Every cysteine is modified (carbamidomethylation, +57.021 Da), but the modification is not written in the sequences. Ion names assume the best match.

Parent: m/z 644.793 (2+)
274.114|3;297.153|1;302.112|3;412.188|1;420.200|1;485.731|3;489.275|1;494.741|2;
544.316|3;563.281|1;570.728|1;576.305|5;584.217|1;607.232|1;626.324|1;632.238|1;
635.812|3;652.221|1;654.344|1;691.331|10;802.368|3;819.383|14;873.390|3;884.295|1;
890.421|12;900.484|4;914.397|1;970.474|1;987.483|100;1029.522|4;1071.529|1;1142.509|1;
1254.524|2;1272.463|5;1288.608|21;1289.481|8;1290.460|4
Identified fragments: 489.275 -> y4; 576.305 -> y5; 691.331 -> y6; 819.383 -> y7; 890.421 -> y8; 987.483 -> y9; 302.112 -> b2; 802.368 -> y7-NH3; 873.390 -> y8-NH3; 485.731 -> y9-NH3^2+; 274.114 -> a2; 297.153 -> int PAQ
Candidates:
#1 DWPAQDSSINR (very high, 99%)
Calculated monoisotopic mass: 1287.5844 Da; Intensity explained: 68%; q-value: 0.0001; Protein's organism: Periconia digitata; Measured neutral mass: 1287.571 Da; Residues whose order the peaks leave open: D1-W2, S8-R11

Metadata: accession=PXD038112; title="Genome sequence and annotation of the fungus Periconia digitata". The sample derives from Periconia digitata. Conditions of this sample: strain: Y3 (CNCM I-4278); material: mycelium. Enzyme used for proteolysis: trypsin. The mass spectrometer was timsTOF Pro.